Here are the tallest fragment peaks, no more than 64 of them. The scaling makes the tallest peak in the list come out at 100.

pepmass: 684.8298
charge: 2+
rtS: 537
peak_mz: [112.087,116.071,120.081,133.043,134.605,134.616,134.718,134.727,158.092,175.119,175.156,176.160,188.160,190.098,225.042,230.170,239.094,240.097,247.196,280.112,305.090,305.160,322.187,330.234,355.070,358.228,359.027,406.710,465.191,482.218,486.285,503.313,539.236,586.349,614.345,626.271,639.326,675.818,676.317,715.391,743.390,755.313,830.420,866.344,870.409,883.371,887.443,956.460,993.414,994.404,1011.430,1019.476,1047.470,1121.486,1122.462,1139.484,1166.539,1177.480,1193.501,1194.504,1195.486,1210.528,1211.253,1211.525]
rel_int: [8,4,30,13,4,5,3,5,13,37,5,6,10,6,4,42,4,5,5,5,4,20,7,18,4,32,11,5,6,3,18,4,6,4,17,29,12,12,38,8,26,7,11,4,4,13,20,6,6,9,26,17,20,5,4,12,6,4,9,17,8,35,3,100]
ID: [TMT6plex]-QQQESGC[Carbamidomethyl]FR (99%)
Mods: a TMT 6/10/11-plex tag on the N-terminus and carbamidomethylation on C7
Calculated monoisotopic mass: 1367.6455 Da
Error: -0.3 ppm
Intensity explained: 62%
Backbone bonds with an ion: 8 of 8
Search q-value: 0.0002
Organism: Gallus gallus
Order not shown by the fragments: none
Matched peaks: imm. R-NH3 (112.087); imm. F (120.081); imm. C(cam) (133.043); y1-NH3 (158.092); y1 (175.119); cleaved tag (230.170); SGC[Carbamidomethyl] internal (305.090); y2-NH3 (305.160); y2 (322.187); a1 (330.234); b1 (358.228); y3-NH3 (465.191); y3 (482.218); b2 (486.285); y4 (539.236); a3 (586.349); b3 (614.345); y5 (626.271); prec-H2O^2 (675.818); prec-NH3^2 (676.317); a4 (715.391); b4 (743.390); y6 (755.313); b5 (830.420); y7-NH3 (866.344); b6-NH3 (870.409); y7 (883.371); b6 (887.443); y8-H2O (993.414); y8-NH3 (994.404); y8 (1011.430); a7 (1019.476); b7 (1047.470)

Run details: The sample derives from Gallus gallus. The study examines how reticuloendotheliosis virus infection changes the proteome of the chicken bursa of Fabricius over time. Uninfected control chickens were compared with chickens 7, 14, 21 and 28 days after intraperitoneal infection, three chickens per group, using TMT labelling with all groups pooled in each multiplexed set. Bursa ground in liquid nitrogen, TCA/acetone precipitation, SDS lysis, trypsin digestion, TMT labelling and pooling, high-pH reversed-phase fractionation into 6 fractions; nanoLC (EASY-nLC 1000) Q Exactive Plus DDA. Recorded for this sample: strain: specific-pathogen-free chicken; material: bursa of Fabricius; fraction: 5. Digest: trypsin. Peptides were fragmented with HCD and the spectra were recorded on Q Exactive Plus.